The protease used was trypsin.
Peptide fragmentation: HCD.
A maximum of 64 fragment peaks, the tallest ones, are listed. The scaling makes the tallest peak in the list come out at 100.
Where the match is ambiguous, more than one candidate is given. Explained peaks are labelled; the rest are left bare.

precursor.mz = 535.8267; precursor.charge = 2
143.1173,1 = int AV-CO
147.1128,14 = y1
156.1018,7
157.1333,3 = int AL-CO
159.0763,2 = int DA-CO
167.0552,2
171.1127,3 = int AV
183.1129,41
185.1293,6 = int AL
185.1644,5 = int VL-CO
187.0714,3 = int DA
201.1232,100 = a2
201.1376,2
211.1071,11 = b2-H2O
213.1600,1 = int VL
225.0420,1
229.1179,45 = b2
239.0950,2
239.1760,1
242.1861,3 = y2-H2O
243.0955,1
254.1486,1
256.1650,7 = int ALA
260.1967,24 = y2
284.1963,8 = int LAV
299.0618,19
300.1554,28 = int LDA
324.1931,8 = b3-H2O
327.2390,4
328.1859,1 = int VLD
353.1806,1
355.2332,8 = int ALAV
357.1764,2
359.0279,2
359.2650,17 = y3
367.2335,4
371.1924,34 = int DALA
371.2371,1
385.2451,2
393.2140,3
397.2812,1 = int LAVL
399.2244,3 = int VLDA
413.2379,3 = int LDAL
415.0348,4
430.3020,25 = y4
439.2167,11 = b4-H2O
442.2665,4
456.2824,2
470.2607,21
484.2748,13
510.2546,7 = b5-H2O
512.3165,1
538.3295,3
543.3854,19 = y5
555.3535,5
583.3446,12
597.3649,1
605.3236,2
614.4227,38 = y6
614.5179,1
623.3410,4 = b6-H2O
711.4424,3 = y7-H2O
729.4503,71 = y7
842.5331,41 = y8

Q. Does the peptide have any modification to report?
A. No modifications to list.

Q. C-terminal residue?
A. Lysine, written K.

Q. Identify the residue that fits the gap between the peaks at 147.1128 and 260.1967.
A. The spacing comes out at 113.0839. That corresponds to leucine or isoleucine (L/I), residue mass 113.0841.

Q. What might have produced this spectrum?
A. EVLDALAVLK 0.99

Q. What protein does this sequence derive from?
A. DNA 3'-5' helicase (B9G79_03685, A0A1Z3N5H0, Bdellovibrio bacteriovorus), residues 526 to 535.

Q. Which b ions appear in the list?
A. b2.

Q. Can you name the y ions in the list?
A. y1, y2, y3, y4, y5, y6, y7 and y8.

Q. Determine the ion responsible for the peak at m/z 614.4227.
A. m/z 614.4227 represents y6, namely the last 6 residues (ALAVLK), charge 1+.